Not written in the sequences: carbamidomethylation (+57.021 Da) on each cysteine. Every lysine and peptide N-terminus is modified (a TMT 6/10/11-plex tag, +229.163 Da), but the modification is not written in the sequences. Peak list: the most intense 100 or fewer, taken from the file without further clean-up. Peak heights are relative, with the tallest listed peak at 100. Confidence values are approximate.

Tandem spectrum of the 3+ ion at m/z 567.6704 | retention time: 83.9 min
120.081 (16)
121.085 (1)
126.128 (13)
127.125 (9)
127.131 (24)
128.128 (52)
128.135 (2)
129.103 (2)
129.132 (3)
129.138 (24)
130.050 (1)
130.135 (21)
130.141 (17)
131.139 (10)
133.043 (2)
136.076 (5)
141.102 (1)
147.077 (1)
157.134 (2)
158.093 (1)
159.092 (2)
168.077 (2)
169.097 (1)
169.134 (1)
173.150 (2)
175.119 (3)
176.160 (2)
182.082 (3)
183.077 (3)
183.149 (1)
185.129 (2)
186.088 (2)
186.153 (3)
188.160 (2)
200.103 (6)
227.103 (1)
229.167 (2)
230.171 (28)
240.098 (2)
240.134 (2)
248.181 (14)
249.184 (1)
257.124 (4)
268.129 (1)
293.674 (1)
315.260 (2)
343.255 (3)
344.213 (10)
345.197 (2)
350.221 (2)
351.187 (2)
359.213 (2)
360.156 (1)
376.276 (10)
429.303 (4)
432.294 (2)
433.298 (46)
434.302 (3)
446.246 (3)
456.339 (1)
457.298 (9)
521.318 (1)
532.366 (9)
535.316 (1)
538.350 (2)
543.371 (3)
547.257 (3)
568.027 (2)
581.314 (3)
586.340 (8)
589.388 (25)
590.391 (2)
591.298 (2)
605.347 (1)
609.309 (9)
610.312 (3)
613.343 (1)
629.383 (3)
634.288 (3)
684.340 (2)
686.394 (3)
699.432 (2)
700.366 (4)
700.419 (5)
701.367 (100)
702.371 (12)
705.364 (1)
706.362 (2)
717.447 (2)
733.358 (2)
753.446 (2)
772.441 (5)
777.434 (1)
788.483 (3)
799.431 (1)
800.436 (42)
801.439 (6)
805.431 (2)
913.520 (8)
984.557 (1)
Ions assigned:
y1 376.28
y2 433.30
y3 532.37
y4 589.39
y5 717.45
y6 788.48
b1 344.21
b2 457.30
b3 586.34
b4 701.37
b5 800.44
b6 913.52
b7 984.56
y5-NH3 700.42
b4-NH3 684.34
a2 429.30
a5 772.44
internal-IA-CO 157.13
internal-QG-CO 158.09
internal-IA 185.13
internal-QG 186.09
internal-AQ 200.10
internal-AQG 257.12
cleaved tag 230.17
reporter ion 126.13
reporter ion 127.13
reporter ion 127.13
reporter ion 128.13
reporter ion 128.14
reporter ion 129.13
reporter ion 129.14
reporter ion 130.14
reporter ion 130.14
reporter ion 131.14
y2 isotope 434.30
y4 isotope 590.39
b4 isotope 702.37
b5 isotope 801.44
Leading candidate: NIEDVIAQGVGK
Probability: 99%
Mods: only the fixed ones
Chemical formula: C69[13C]8H131N17[15N]2O23
Theoretical neutral mass: 1699.9874 Da
Error: +1.1 ppm
Bonds covered: 11 of 11

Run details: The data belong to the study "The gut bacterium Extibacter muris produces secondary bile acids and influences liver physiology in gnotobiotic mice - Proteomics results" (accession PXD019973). Sampled organism(s): Mus musculus. Liver lysed in urea/CHAPS buffer, desalted, TMT-10-plex labelled; nano-UPLC (C18, 150 min gradient) on Q Exactive HF; search against mouse UniProt in ProteomeDiscoverer 2.2. The sample: material: liver. Proteins were digested with trypsin. For these measurements the instrument was Q Exactive HF.